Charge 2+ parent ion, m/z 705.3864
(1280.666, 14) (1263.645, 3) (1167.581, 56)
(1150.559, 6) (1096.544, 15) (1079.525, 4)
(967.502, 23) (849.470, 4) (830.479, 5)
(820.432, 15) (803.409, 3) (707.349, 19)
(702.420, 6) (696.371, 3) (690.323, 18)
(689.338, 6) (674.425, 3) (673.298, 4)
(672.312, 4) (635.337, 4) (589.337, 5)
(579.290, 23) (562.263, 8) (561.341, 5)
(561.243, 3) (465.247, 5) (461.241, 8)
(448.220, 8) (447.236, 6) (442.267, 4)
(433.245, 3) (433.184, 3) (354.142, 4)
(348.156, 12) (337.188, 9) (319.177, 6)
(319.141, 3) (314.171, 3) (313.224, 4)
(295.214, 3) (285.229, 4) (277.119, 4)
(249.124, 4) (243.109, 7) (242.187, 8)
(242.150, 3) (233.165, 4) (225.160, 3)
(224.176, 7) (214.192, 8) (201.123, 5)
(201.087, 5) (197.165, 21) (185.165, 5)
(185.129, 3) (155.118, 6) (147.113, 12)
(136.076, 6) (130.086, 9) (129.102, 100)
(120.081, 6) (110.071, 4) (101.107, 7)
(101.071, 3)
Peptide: not identified
Neutral mass: 1408.758 Da

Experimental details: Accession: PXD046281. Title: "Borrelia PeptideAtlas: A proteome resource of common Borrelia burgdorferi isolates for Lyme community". Derived from Borreliella burgdorferi. Sample conditions: run type: fraction series; strain: B31-5A4; extract: total proteome, high pH reversed-phase fractionation; fraction: fraction 14.